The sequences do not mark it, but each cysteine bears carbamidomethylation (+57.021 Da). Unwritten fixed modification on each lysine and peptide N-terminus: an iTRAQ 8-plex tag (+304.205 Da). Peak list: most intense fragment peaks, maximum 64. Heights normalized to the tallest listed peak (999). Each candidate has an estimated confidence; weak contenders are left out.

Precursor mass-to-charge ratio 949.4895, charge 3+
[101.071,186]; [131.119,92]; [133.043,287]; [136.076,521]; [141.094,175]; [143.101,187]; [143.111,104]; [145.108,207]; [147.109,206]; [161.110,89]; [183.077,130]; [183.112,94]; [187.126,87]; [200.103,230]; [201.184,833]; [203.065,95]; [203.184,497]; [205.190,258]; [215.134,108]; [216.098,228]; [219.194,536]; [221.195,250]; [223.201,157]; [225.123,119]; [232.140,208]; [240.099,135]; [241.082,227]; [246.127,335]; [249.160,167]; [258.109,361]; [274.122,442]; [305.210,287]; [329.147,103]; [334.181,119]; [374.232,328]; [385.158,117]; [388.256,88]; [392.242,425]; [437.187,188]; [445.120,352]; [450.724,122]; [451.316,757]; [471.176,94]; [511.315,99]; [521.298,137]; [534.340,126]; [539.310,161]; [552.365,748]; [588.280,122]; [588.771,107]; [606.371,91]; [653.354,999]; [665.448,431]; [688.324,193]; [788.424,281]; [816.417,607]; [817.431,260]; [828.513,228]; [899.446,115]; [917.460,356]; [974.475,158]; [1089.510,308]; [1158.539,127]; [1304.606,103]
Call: SFNYTGDSQAQELCLYLTK, probability 0.99
Modifications: only the fixed ones | Monoisotopic mass: 2845.4418 Da | Matched intensity: 48% | Bonds covered: 12 of 18
Fragment matches: imm. Q at 101.071 | imm. C(cam) at 133.043 | imm. Y at 136.076 | whole tag at 305.210 | int(AQE) at 329.147 | b1 at 392.242 | int(CLY) at 437.187 | y1 at 451.316 | a2 at 511.315 | b2-H2O at 521.298 | b2 at 539.310 | y2 at 552.365 | b3 at 653.354 | y3 at 665.448 | a4 at 788.424 | b4 at 816.417 | b4 M+1 at 817.431 | y4 at 828.513 | b5-H2O at 899.446 | b5 at 917.460 | b6 at 974.475 | b7 at 1089.510 | b8-H2O at 1158.539 | b9 at 1304.606

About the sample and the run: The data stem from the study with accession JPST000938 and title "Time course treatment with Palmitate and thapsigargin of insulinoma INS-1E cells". The sample was prepared from Rattus rattus. Experimental condition: material: INS-1E insulinoma cells; strain: INS-1E. Proteins were proteolysed with trypsin. Peptides were fragmented with HCD and the spectra were recorded on LTQ Orbitrap Velos.